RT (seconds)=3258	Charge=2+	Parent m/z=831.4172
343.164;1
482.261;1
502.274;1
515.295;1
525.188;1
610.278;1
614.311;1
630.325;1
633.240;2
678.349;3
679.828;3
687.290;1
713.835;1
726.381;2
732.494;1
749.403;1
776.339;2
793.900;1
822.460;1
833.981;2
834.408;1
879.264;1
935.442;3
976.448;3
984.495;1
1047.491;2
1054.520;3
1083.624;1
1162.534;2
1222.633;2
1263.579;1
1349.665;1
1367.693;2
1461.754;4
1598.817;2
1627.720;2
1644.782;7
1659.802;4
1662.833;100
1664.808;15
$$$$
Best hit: AELGKDLQEPEFSAK - fairly high, 90%
Modifications: none
Precursor mass error: -6.6 ppm
Share of listed intensity explained: 7%
Protein: Histamine N-methyltransferase (HNMT, P50135)
Position in protein: 260-274
Neutral mass: 1660.820 Da
Order not fixed by the main ion series: A1-E2, L3-D6, Q8-E9, P10-K15
Marked peaks: 482.261 is b5-NH3 | 614.311 is b6 | 678.349 is y6 | 935.442 is y8 | 984.495 is b9 | 1461.754 is y13
Likely also present: DVQGTDASLDEELDR, 2+, precursor 831.87. Ions: 687.290 is b7 | 776.339 is y6 | 976.448 is y8 | 1047.491 is y9

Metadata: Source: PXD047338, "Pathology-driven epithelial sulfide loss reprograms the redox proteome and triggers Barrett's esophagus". The analysed material came from Homo sapiens. Recorded for this sample: material: esophageal biopsy. Protein digestion was performed with trypsin. Data acquired on timsTOF Pro 2.